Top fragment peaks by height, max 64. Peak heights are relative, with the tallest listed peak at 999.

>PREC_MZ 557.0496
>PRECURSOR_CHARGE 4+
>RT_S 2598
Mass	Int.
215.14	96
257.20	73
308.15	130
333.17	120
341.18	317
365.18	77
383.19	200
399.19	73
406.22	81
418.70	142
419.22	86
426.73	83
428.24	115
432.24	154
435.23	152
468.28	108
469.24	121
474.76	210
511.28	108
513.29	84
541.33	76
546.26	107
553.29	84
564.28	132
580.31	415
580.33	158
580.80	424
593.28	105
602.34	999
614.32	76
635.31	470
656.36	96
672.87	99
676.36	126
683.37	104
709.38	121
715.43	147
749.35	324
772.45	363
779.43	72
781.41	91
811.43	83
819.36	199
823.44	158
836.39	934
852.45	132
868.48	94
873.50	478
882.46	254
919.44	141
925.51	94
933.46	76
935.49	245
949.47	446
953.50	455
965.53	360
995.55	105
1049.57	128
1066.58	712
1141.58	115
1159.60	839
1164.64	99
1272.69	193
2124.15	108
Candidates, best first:
1) TPDKLQQAALPLLSNAEC(cam)KK (very strong)
Mods: carbamidomethylation on C18; Formula: C96H165N27O31S; Calculated monoisotopic mass: 2224.1886 Da; Cleavages seen: 13 of 19; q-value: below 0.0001; Observed mass: 2224.169 Da; Residues the ladder does not order: D3-Q6, P11-L12, C18-K20
Assignments:
- 257.20: y2-H2O
- 341.18: int. PDK
- 399.19: int. QQAA
- 406.22: b7++
- 418.70: y7++
- 428.24: int. LLSN
- 435.23: y3
- 546.26: y4-H2O
- 564.28: y4
- 580.31: y10++
- 635.31: y5
- 676.36: y18+++
- 683.37: b6
- 749.35: y6
- 811.43: b7
- 819.36: y7-NH3
- 836.39: y7
- 882.46: b8
- 925.51: a9
- 935.49: b9-H2O
- 949.47: y8
- 953.50: b9
- 1066.58: b10
- 1141.58: y10-H2O
- 1159.60: y10
- 1272.69: y11
- 2124.15: y19

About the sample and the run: The digesting enzyme was trypsin.